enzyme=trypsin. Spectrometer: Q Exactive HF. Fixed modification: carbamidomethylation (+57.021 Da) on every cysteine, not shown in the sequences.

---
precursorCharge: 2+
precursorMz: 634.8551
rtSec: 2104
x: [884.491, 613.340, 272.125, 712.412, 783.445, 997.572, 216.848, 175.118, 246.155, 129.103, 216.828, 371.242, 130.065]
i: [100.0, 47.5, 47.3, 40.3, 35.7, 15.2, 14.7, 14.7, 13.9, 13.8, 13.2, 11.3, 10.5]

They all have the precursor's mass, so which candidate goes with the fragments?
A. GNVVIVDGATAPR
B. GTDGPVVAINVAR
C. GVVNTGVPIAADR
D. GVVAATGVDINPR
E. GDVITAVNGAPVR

Candidate E.

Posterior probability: 0.90
Ion assignments:
175.118 y1
272.125 b3
371.242 y3
613.340 y6
712.412 y7
783.445 y8
884.491 y9
997.572 y10